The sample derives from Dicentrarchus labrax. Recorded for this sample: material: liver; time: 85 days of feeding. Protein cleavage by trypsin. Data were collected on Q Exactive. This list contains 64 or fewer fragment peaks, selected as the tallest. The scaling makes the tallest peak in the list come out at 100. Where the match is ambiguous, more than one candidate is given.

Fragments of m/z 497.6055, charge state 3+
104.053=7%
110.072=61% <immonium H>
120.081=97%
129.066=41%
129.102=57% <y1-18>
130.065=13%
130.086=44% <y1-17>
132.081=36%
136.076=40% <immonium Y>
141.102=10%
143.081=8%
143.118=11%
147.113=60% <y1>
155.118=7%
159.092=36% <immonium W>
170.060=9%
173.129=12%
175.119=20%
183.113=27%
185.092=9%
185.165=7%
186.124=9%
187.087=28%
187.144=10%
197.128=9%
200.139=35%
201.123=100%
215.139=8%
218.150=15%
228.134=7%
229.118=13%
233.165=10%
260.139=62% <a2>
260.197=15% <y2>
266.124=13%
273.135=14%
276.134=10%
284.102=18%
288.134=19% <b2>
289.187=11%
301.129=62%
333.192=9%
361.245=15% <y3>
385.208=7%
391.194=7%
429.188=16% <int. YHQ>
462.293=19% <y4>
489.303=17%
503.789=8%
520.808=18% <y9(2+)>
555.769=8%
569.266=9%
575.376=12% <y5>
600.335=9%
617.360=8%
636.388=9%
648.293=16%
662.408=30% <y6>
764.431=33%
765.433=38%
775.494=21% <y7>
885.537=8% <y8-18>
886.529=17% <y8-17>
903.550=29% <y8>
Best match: TWYHQLSLTTLK, confident, 99%
Monoisotopic mass: 1489.7929 Da | Share of listed intensity explained: 40% | Measured neutral mass: 1489.795 Da